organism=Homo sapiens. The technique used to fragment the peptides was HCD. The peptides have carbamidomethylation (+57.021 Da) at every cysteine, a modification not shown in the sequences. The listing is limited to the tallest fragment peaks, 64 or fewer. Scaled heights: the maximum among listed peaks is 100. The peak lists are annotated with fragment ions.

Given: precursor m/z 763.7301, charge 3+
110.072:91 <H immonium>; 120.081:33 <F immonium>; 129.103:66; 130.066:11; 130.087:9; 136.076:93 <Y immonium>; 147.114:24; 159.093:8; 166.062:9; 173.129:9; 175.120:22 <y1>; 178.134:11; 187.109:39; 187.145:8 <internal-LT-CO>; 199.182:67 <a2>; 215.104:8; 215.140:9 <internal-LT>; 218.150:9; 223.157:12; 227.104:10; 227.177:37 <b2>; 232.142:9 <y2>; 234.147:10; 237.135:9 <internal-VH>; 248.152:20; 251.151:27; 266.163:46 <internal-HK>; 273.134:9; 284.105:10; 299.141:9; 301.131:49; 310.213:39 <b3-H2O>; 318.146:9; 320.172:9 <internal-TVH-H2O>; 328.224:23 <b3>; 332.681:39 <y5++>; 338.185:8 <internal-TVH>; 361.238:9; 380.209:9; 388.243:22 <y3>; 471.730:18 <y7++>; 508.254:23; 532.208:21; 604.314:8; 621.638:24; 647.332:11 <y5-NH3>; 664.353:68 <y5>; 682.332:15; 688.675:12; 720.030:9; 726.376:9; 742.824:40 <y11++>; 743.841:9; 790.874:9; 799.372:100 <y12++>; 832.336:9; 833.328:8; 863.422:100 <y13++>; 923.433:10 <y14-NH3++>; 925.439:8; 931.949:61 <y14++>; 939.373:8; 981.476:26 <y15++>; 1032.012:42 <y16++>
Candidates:
#1 LLTVHKLSYYEYDFERGR, probability 0.99
PTMs: none; Formula: C106H157N27O30; Theoretical neutral mass: 2288.1590 Da; Precursor error: +4.1 ppm; Intensity explained: 65%; Organism: Homo sapiens; Neutral mass: 2288.168 Da